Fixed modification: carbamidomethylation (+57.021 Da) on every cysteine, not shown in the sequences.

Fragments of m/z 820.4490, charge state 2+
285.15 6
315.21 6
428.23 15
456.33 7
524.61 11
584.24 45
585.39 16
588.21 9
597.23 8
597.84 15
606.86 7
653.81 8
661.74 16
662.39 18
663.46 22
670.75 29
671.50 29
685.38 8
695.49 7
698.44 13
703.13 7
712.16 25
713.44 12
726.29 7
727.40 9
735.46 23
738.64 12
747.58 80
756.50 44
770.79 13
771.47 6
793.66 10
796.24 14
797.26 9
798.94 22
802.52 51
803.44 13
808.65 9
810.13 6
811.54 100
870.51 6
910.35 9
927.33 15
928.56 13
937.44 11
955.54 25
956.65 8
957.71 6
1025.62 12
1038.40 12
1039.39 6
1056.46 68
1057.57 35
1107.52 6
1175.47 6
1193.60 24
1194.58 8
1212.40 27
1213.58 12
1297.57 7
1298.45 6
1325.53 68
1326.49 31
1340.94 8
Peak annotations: 315.21 [y3 +PAK], 428.23 [y4 +L], 713.44 [y6 +ER], 955.54 [y8 +EL], 1193.60 [y10 +HT], 597.23 [y10²⁺], 670.75 [y11²⁺ +F], 735.46 [y12²⁺ +E], 770.79 [y13²⁺ +A], 685.38 [b6], 927.33 [b8 +EL], 1212.40 [b10 +ER], 606.86 [b10²⁺], 1325.53 [b11 +L], 663.46 [b11²⁺], 747.58 [b13²⁺ +PA], 695.49 [y6-H2O], 937.44 [y8-H2O], 1175.47 [y10-H2O], 726.29 [y12-H2O²⁺], 796.24 [b7-H2O], 1038.40 [b9-H2O], 1297.57 [a11], 584.24 [b5 or y5], 1056.46 [y9 or b9], 811.54 [prec-H2O²⁺], 797.26 [b7-H2O+i], 956.65 [y8+i], 1213.58 [b10+i], 1326.49 [b11+i]
Leading candidate: VAEFHTELERLPAK
Match probability: 99%
Modified residues: none
Precursor mass error: +6.4 ppm
Explained intensity: 60%

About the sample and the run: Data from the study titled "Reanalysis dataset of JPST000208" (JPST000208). The sample was prepared from Homo sapiens. Sample conditions: material: cultured cells; health: colorectal cancer; mixed cell lines: SW480 (non-metastatic) and SW620 (metastatic). Proteins were proteolysed with trypsin. The experiment used LTQ Orbitrap Velos as its mass spectrometer. Fragment m/z values are accurate only to about 0.5.